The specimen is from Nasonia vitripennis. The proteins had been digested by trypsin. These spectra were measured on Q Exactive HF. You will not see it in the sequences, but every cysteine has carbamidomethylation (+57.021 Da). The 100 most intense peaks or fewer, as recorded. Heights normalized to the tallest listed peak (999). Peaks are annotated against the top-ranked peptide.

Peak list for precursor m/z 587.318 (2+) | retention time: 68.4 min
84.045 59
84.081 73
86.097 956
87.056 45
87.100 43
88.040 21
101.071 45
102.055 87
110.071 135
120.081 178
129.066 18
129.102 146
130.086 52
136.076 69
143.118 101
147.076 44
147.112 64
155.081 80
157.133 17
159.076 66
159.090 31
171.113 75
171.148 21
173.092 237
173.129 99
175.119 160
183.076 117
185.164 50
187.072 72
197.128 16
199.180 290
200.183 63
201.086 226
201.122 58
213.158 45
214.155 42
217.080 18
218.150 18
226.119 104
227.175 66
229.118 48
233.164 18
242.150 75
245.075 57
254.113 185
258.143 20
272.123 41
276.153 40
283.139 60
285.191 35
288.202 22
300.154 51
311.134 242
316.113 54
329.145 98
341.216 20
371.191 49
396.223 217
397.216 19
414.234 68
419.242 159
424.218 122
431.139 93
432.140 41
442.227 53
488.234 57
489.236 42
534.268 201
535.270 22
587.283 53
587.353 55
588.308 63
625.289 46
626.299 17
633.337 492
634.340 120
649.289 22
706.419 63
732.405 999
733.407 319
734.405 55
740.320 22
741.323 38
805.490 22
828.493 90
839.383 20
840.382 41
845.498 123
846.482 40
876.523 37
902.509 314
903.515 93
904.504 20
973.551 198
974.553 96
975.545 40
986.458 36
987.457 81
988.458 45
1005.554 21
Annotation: 175.119 (y1 +R), 288.202 (y2 +I), 419.242 (y3 +M), 534.268 (y4 +D), 633.337 (y5 +V), 732.405 (y6 +V), 902.509 (y8 +GI), 973.551 (y9 +A), 201.086 (b2 +EA), 272.123 (b3 +A), 329.145 (b4 +G), 442.227 (b5 +I), 183.076 (b2-H2O), 254.113 (b3-H2O), 311.134 (b4-H2O), 424.218 (b5-H2O), 102.055 (a1), 173.092 (a2), 414.234 (a5), 101.071 (AG-CO internal), 129.066 (AG internal), 143.118 (GI-CO internal), 171.113 (GI internal), 185.164 (IV-CO internal), 213.158 (IV internal), 242.150 (AGI internal), 341.216 (AGIV internal), 84.045 (imm E-H2O), 86.097 (imm L/I), 88.040 (imm D), 87.100 (imm L/I M+1), 535.270 (y4 M+1), 634.340 (y5 M+1), 733.407 (y6 M+1), 734.405 (y6 M+2), 903.515 (y8 M+1), 974.553 (y9 M+1)
Possible sequences:
- EAAGIVVDMIR [0.99]
PTMs: none
Calculated mass: 1172.6223 Da
Share of listed intensity explained: 62%
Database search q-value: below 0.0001
Protein's organism: Nasonia vitripennis
Residues the ladder does not order: E1-A2
Apparently also in the isolation window: LLDAEDIFVDHPDEK (3+), giving 147.112 (y1), 227.175 (b2), 276.153 (y2), 488.234 (y4), 625.289 (y5), 740.320 (y6), 839.383 (y7), 986.458 (y8)